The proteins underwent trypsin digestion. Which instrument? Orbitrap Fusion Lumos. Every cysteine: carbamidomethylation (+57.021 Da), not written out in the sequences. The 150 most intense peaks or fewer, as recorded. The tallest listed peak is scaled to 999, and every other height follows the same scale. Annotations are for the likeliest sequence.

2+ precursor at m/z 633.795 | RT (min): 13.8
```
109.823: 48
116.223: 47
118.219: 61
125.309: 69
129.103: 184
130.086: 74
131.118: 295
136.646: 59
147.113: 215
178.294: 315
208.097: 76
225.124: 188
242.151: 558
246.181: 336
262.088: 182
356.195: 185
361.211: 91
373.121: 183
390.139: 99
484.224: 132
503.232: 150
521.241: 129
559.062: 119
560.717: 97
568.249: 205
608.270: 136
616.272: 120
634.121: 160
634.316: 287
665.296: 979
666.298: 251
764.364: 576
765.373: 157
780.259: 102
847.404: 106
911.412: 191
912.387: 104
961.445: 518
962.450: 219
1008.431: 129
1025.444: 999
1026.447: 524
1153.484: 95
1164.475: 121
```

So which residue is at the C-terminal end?
Lysine, K.

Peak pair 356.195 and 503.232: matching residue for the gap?
Gap of 147.037 observed, consistent with residue mass 147.035 for methionine (M) with oxidation.

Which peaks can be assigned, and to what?
147.113 -> y1 +K, 246.181 -> y2 +V, 361.211 -> y3 +D, 521.241 -> y4 +C, 608.270 -> y5 +S, 665.296 -> y6 +G, 764.364 -> y7 +V, 911.412 -> y8 +M(+15.99), 1025.444 -> y9 +N, 1153.484 -> y10 +Q, 242.151 -> b2 +IQ, 356.195 -> b3 +N, 503.232 -> b4 +M(+15.99), 129.103 -> y1-H2O, 130.086 -> y1-NH3, 847.404 -> y8-CH4SO, 961.445 -> y9-CH4SO, 1008.431 -> y9-NH3, 568.249 -> y10-H2O++, 225.124 -> b2-NH3, 262.088 -> int. NM(+15.99), 666.298 -> y6 isotope, 765.373 -> y7 isotope, 962.450 -> y9-CH4SO isotope, 1026.447 -> y9 isotope

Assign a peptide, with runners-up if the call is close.
1. IQNM(+15.99)VGSCDVK (very strong, 99%)

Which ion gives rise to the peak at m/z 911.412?
m/z 911.412 is identified as y8, representing the last 8 residues (MVGSCDVK), charge 1+.